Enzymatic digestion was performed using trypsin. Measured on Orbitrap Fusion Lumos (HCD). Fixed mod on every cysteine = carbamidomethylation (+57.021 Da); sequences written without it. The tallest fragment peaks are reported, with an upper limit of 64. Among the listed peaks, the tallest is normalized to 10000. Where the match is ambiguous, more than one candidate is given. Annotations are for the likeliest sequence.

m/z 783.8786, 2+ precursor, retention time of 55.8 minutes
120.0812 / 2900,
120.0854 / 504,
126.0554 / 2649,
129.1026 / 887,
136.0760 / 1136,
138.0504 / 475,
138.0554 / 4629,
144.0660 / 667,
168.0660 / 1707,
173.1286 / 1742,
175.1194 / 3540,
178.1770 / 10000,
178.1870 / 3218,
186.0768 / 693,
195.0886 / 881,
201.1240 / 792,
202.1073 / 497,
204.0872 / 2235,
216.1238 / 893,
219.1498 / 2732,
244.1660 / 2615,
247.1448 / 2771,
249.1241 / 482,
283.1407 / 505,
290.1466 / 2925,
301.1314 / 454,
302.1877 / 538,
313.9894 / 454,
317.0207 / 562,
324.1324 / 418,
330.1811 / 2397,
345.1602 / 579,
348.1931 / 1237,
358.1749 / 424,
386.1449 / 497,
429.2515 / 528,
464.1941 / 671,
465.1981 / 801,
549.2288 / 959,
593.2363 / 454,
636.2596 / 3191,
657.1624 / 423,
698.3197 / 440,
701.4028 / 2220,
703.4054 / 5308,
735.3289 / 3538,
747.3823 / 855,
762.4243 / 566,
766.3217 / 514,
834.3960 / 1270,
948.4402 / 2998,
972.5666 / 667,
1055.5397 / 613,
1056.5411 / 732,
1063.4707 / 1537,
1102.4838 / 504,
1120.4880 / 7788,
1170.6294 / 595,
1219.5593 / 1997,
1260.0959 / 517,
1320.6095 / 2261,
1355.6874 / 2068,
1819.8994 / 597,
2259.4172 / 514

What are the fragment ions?
175.12 = y1, 290.15 = y2, 549.23 = y5, 636.26 = y6, 735.33 = y7, 834.40 = y8, 948.44 = y9, 1063.47 = y10, 1120.49 = y11, 1219.56 = y12, 1320.61 = y13, 247.14 = b2, 348.19 = b3, 1102.48 = y11-H2O, 330.18 = b3-H2O, 429.25 = b4-H2O, 219.15 = a2, 173.13 = TV-CO internal, 201.12 = TV internal, 249.12 = FT internal, 120.08 = immonium F

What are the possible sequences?
VFTVGDNVVSGSDDR
Estimated confidence: 99%

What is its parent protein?
WD repeat-containing protein 37 (WDR37, Q9Y2I8, Homo sapiens), residues 374 to 388 (shared; other genes: 3).